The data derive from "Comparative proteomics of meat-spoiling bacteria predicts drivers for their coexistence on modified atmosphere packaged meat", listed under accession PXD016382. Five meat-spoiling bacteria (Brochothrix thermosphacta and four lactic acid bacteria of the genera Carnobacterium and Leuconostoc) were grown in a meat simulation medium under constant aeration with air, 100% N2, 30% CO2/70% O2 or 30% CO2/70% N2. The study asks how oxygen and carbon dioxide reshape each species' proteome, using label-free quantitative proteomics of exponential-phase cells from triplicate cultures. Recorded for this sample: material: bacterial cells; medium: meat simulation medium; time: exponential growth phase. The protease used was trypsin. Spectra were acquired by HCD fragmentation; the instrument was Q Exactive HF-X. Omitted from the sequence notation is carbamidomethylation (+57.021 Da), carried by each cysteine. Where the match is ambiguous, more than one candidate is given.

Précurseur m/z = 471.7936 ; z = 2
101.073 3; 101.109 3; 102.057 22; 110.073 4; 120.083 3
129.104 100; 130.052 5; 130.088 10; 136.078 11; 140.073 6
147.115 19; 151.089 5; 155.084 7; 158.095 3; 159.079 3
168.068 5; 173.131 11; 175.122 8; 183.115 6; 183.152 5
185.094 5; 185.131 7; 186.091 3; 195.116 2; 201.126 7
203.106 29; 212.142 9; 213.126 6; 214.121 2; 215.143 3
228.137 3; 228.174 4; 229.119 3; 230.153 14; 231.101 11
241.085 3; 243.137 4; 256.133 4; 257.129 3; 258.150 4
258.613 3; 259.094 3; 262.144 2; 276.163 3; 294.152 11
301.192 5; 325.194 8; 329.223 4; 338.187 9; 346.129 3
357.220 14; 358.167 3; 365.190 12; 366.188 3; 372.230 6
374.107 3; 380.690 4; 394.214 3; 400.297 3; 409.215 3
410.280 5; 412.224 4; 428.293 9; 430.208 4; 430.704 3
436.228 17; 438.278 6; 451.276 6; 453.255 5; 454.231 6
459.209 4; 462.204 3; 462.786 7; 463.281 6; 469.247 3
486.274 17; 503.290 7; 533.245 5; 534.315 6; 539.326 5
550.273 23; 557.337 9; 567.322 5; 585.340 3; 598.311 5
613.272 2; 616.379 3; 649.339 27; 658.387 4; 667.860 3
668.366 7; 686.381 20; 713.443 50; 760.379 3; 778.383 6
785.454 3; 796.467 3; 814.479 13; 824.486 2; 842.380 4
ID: KTPINIEK [probable, 90%]
Modified residues: none | Monoisotopic mass: 941.5546 Da | Backbone bonds with an ion: 5 of 7 | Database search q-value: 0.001 | Protein match: Polyisoprenyl-teichoic acid--peptidoglycan teichoic acid transferase TagU (tagU, A0A7Z8D0E8) | Residues: 48-55 | Taxon: Carnobacterium divergens | Observed mass: 941.573 Da
Assigned peaks:
mz,ion
129.10,y1-H2O
102.06,imm(E)
147.12,y1
230.15,b2
357.22,y6²⁺
814.48,y7
130.09,y1-NH3
212.14,b2-H2O
503.29,y4
462.79,parent-H2O²⁺
213.13,b2-NH3
463.28,parent-NH3²⁺
258.15,y2-H2O
796.47,b7
616.38,y5
101.11,a1
Further peaks fit a co-eluting peptide: TEDM[+15.9949]IYR [z=2] - y1 175.12, b2 231.10, y2 338.19, b3 346.13, y3 451.28, y4 598.31, y6 842.38